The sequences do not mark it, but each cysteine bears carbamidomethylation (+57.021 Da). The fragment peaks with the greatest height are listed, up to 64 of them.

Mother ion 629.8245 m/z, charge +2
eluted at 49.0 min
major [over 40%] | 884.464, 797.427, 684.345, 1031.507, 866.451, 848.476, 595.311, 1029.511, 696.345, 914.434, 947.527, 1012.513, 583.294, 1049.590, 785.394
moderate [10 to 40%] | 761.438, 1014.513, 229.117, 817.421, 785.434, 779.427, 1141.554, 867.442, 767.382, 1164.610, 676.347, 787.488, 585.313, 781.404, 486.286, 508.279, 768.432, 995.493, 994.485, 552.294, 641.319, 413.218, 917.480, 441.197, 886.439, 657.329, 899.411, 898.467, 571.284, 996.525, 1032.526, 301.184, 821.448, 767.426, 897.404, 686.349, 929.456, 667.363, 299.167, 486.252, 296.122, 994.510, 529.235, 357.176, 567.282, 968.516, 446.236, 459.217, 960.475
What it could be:
  NLAFHTLSQEV: 0.99
PTMs: none
Chemical formula: C56H87N15O18
Theoretical neutral mass: 1257.6354 Da
Mass error: -0.7 ppm
Cleavages seen: 9 of 10
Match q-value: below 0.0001
Protein match: Armadillo-like helical domain-containing protein 3 (ARMH3, Q5T2E6)
Position in protein: 670-680
Measured neutral mass: 1257.634 Da
Cleavage: one end was not made by the enzyme
Residues the ladder does not order: N1-L2
Fragment assignments: 884.464 [b8], 797.427 [b7], 684.345 [b6], 1031.507 [y9], 866.451 [b8-H2O], 1012.513 [b9], 583.294 [b5], 229.117 [y2-H2O], 779.427 [b7-H2O], 1141.554 [b10], 867.442 [b8-NH3], 676.347 [y6], 995.493 [b9-NH3], 571.284 [b10^2], 299.167 [b3], 994.510 [b9-H2O], 357.176 [y3-H2O], 446.236 [b4], 960.475 [y8]

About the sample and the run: Sampled organism(s): Homo sapiens. Proteins were subjected to digestion with trypsin. Source instrument: autoflex.